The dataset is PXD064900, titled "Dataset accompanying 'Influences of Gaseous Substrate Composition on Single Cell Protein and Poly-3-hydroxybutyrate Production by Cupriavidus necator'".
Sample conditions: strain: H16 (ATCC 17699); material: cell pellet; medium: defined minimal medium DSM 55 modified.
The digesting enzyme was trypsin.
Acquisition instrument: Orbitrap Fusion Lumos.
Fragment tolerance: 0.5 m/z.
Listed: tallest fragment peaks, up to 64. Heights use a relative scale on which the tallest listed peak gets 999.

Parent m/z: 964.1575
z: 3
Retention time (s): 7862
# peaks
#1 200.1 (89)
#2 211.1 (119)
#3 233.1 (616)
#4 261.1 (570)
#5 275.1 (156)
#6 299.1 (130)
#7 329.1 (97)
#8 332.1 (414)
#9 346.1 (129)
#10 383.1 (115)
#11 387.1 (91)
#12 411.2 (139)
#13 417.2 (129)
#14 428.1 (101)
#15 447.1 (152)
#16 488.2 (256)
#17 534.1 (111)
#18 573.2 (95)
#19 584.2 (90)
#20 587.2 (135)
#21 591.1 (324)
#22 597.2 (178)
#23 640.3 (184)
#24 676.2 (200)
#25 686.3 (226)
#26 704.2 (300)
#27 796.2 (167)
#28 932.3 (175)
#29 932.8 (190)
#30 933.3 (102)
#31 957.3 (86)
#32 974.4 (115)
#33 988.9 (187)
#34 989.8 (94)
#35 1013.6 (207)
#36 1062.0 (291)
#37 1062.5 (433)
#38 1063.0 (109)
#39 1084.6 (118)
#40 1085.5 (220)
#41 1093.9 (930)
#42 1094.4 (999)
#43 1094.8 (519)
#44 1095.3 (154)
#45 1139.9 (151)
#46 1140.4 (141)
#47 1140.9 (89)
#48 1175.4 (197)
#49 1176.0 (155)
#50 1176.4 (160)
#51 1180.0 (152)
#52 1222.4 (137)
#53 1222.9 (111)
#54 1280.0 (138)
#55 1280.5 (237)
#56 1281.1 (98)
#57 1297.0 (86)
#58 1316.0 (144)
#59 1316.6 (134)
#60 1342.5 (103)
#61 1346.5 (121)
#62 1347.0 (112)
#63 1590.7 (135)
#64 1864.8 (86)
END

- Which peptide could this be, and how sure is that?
  #1 M[+15.9949]LADSGLPIISADTM[+15.9949]EEAAQKVVAAAAGK (0.99)

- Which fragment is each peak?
  233.1 → a2+
261.1 → b2+
275.1 → y3+
329.1 → y4-NH3+
332.1 → b3+
346.1 → y4+
417.2 → y5+
447.1 → b4+
488.2 → y6+
534.1 → b5+
573.2 → b6-H2O+
587.2 → y7+
591.1 → b6+
676.2 → a7+
686.3 → y8+ or b7-H2O+
704.2 → b7+
796.2 → y16++
932.8 → y19++
988.9 → y20++
1013.6 → y11+
1084.6 → y12+
1093.9 → y22++
1222.4 → y25++
1280.5 → y26++
1316.0 → y27++
1590.7 → y16+

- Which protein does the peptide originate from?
  Succinate--CoA ligase [ADP-forming] subunit beta (sucC, Q0KE75), residues 360 to 388.

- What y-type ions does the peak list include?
  y3, y4, y5, y6, y7, y11, y12, y16, y19, y20, y22, y25, y26 and y27.

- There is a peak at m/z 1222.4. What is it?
  The ion y25++ accounts for m/z 1222.4: the last 25 residues (SGLPIISADTMEEAAQKVVAAAAGK), charge 2+.

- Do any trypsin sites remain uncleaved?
  1 in total, after K21.